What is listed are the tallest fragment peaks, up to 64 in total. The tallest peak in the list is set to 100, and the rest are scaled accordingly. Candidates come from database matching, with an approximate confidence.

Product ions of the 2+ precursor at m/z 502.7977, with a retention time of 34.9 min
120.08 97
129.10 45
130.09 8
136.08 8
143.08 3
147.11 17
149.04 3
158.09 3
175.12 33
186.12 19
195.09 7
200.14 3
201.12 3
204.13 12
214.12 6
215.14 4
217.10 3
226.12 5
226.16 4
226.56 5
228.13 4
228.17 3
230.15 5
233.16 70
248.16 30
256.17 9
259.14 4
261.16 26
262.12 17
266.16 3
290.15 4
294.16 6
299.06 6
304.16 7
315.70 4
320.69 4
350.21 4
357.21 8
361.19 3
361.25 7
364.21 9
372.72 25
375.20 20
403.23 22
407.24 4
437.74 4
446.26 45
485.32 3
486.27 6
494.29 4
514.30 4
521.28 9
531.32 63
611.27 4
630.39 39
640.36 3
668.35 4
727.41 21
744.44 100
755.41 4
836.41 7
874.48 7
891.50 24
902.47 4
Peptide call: LFNVKVER
Confidence in the match: confident
Lower-ranked matches: none found
Mods: none
Monoisotopic mass: 1003.5815 Da
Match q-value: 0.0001
Source protein: Large ribosomal subunit protein uL23 (rplW, H9UD95)
Taxon: Fervidobacterium pennivorans
Observed mass: 1003.581 Da
Peak assignments: 175.12: y_1+, 304.16: y_2+, 403.23: y_3+, 531.32: y_4+, 266.16: y_4++, 630.39: y_5+, 315.70: y_5++, 744.44: y_6+, 372.72: y_6++, 891.50: y_7+, 446.26: y_7++, 261.16: b_2+, 375.20: b_3+, 158.09: y_1-NH3+, 514.30: y_4-NH3+, 727.41: y_6-NH3+, 364.21: y_6-NH3++, 874.48: y_7-NH3+, 437.74: y_7-NH3++, 233.16: a_2+, 494.29: precursor-NH3++, 186.12: int NV-CO, 214.12: int NV, 228.17: int VK, 262.12: int FN, 357.21: int KVE, 361.19: int FNV, 120.08: immonium F

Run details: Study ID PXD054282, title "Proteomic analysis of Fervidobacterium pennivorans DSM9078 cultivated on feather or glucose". Taxonomy: Fervidobacterium pennivorans DSM 9078. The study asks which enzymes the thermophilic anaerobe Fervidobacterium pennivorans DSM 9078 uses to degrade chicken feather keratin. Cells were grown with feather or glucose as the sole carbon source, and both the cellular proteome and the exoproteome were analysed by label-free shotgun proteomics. Sample details: strain: DSM 9078; genome: CP003260. Digested with trypsin. Source instrument: Orbitrap Exploris 480.